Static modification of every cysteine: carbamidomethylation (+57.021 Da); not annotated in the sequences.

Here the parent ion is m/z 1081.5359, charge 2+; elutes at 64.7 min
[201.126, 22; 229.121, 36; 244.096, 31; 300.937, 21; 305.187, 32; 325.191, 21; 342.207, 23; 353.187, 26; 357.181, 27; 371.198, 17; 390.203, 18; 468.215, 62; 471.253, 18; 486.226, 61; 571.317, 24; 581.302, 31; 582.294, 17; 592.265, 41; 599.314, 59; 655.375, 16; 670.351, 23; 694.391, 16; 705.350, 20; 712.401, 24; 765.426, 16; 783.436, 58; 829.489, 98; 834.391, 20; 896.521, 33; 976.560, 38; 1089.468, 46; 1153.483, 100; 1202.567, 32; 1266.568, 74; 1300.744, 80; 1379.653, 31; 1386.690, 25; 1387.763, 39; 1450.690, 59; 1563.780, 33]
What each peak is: y10 (1153.483), y11 (1266.568), b4-H2O (468.215), b4 (486.226), y13 (1450.690), b5 (599.314), b7 (783.436), y5 (592.265), int. DI (229.121), b8 (896.521), y14 (1563.780), y11-CH4SO (1202.567), y12 (1379.653), int. QD (244.096), b5-H2O (581.302), int. LQD (357.181), b3-H2O (353.187), y13-CH4SO (1386.690), b6 (712.401), a5 (571.317), int. DII (342.207), int. LS (201.126), y6 (705.350), y7 (834.391), y3 (390.203), b3 (371.198), b6-H2O (694.391), b7-H2O (765.426)
Assignment: ELQDIIAILGM[Oxidation]DELSDNEK
Confidence: 0.90
Elemental formula: C91H152N22O36S
Monoisotopic mass: 2161.0460 Da
Mass error: +5.2 ppm
Bond coverage: 11 of 18
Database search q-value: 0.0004
Protein's organism: Carnobacterium divergens
Order taken from the database: E1-Q3, G10-D12, S15-D16, N17-K19

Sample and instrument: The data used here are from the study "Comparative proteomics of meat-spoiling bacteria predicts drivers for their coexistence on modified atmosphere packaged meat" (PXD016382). Experimental condition: material: bacterial cells; medium: meat simulation medium; time: exponential growth phase. The digest was prepared with trypsin. Run on Q Exactive HF-X, fragmented with HCD.